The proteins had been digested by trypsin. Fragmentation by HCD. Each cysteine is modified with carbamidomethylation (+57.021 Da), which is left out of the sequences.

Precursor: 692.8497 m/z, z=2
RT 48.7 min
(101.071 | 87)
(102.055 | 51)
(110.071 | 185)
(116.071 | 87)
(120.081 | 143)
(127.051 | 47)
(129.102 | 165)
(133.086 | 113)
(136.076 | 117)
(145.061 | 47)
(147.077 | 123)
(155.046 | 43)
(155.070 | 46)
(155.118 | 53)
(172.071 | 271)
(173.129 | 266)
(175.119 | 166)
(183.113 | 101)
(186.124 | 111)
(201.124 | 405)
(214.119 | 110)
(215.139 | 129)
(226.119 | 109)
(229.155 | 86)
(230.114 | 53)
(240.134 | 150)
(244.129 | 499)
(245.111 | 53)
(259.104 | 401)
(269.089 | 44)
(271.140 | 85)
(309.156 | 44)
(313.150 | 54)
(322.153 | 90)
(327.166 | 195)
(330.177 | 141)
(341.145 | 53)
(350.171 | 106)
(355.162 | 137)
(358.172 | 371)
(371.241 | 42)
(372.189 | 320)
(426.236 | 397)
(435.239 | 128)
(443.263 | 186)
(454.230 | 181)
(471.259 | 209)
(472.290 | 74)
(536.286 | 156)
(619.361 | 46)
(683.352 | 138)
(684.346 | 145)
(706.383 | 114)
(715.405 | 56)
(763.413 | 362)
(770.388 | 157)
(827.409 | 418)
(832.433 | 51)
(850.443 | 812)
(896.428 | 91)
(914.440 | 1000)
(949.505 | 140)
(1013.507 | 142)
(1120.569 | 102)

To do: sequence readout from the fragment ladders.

The 2+ precursor ion, m/z 692.8497, has neutral mass 1383.685 Da.

y series read C-terminus first; origin at water plus a proton (19.018):
y1 175.119: +156.101 = R
y2 322.153: +147.034 = M(+15.99)
y3 435.239: +113.086 = L/I
y4 536.286: +101.047 = T
y5 683.352: +147.066 = F
y6 770.388: +87.036 = S
y7 827.409: +57.021 = G
y8 914.440: +87.031 = S
y9 1013.507: +99.067 = V
Step from the final y ion to the whole peptide (MH+): 371.19 = unidentified residues

b ions, from the N-terminus, starting at a proton (1.007):
b2 201.124: +200.117 = a gap that may be L/I + S, or T + V (this step gives no order)
b4 372.189: +171.065 = a gap that may be G + N (this step gives no order)
b5 471.259: +99.070 = V

That gives (200.117 Da)(171.065 Da)VSGSFTLM(ox)R; these steps do not settle the rest. L = Leu or Ile.

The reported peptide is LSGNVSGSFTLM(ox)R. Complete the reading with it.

200.117 = LS (calculated 200.116)
171.065 = GN (calculated 171.064)
Its calculated mass is 1383.682 Da, and the precursor gives 1383.685.

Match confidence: 99%
Peaks accounted for: 914.440 (y8); 850.443 (y8-CH4SO); 244.129 (int. VSG); 827.409 (y7); 201.124 (b2); 259.104 (int. SGN); 358.172 (int. SGNV); 763.413 (y7-CH4SO); 372.189 (b4); 172.071 (int. GN); 173.129 (a2); 471.259 (b5); 443.263 (a5); 454.230 (b5-NH3); 175.119 (y1); 770.388 (y6); 536.286 (y4); 240.134 (b3-H2O); 120.081 (immonium F); 1013.507 (y9); 683.352 (y5); 355.162 (b4-NH3); 215.139 (int. TL); 435.239 (y3); 186.124 (int. NV-CO); 214.119 (int. NV); 226.119 (int. VSG-H2O); 1120.569 (y11-CH4SO); 183.113 (b2-H2O); 896.428 (y8-H2O); 322.153 (y2); 271.140 (int. GNV); 472.290 (y4-CH4SO); 127.051 (int. SG-H2O); 145.061 (int. SG); 619.361 (y5-CH4SO); 371.241 (y3-CH4SO)